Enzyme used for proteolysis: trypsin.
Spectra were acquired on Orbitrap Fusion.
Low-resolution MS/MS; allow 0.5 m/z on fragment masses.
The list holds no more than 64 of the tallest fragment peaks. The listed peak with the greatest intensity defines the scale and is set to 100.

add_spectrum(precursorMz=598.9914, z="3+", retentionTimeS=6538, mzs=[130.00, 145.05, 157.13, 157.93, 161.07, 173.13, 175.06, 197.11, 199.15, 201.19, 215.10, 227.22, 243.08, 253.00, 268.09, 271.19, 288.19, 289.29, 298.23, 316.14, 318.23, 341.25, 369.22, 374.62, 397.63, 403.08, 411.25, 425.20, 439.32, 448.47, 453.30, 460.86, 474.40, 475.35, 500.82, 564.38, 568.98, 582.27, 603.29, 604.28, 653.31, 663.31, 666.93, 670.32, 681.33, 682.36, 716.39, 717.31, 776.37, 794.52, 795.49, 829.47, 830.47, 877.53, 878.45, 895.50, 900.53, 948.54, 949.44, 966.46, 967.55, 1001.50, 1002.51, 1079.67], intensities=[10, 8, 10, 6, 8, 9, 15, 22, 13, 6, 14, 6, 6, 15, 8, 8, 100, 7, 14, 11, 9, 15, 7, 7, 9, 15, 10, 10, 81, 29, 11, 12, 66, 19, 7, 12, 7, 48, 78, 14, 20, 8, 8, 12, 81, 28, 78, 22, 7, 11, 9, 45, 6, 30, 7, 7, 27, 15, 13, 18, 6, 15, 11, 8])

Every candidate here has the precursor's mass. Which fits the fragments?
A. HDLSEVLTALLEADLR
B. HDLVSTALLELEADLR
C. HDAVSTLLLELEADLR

A - HDLSEVLTALLEADLR.

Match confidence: confident, 99%
Assigned peaks:
y1-18 157.13
y1 175.06
b4^2 227.22
b2 253.00
y2-17 271.19
y2 288.19
b6^2 341.25
b7^2 397.63
y3 403.08
a4 425.20
b8-18^2 439.32
b8^2 448.47
b4 453.30
y4 474.40
y4 iso1 475.35
b5 582.27
y5 603.29
y5 iso1 604.28
a6 653.31
b6-18 663.31
b6 681.33
b6 iso1 682.36
y6 716.39
y6 iso1 717.31
b7-18 776.37
b7 794.52
y7 829.47
y7 iso1 830.47
b8 895.50
y8 900.53
b9 966.46
b9 iso1 967.55
y9 1001.50
y9 iso1 1002.51
b10 1079.67